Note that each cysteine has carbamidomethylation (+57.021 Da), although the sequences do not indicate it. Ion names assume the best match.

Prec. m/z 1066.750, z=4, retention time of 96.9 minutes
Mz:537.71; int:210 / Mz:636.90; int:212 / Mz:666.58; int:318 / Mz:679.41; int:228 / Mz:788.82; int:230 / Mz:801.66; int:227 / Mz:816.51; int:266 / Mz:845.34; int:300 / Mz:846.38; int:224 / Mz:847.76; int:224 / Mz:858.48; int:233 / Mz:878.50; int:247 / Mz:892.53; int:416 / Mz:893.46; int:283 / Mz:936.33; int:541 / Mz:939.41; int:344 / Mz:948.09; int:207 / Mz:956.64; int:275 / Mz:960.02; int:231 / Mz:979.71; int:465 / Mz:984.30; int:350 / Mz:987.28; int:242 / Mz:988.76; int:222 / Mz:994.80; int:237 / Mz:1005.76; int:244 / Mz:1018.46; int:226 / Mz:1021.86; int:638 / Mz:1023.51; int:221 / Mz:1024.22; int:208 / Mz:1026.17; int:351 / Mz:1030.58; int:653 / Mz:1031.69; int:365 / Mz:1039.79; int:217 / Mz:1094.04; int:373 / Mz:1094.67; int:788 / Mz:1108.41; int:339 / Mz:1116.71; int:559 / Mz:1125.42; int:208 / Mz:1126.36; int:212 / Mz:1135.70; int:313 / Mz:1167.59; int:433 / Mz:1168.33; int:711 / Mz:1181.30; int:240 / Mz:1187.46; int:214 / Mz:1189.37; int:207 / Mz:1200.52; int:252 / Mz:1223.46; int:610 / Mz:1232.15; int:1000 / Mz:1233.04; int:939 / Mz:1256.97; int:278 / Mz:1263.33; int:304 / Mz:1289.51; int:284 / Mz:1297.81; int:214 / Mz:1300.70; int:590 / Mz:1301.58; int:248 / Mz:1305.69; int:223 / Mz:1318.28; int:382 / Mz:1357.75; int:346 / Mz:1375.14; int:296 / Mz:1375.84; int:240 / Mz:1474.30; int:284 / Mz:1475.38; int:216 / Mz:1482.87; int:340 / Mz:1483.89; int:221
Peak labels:
- 666.58: y5
- 892.53: y7
- 979.71: y8
- 1116.71: y9
- 1357.75: y11
- 801.66: y13 2+
- 936.33: y16 2+
- 1094.04: y20 2+
- 1167.59: y21 2+
- 1232.15: y22 2+
- 960.02: y26 3+
- 1482.87: y27 2+
- 1300.70: b12
- 845.34: b16 2+
- 1039.79: b19 2+
- 1200.52: b34 3+
- 893.46: y7 isotope
- 1301.58: b12 isotope
Interpretation: ISQAVHGAFM[+15.9949]ELSEDGIEM[+15.9949]AGSTGVIEDIKHSPESEQFR (0.90)
Modifications: oxidation on M10 and oxidation on M19 | Elemental formula: C181H283N49O66S2 | Bond coverage: 13 of 38 | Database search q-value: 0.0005

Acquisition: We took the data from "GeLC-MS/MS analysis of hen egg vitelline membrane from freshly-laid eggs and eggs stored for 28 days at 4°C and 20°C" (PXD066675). Origin (species): Gallus gallus. The study asks how the proteome of the hen egg vitelline membrane changes during 28 days of egg storage at 4 °C and at 20 °C. Membranes from freshly laid eggs and from stored eggs were pooled (six pools of four eggs per condition) and analysed by label-free GeLC-MS/MS in technical triplicate. Conditions of this sample: strain: Lohmann Tradition laying hens; material: egg vitelline membrane; time: 0 days (freshly laid); treatment: none (freshly laid). The sample was digested using trypsin. Tandem mass spectra were obtained on LTQ Orbitrap Velos. Fragment tolerance: 0.5 m/z.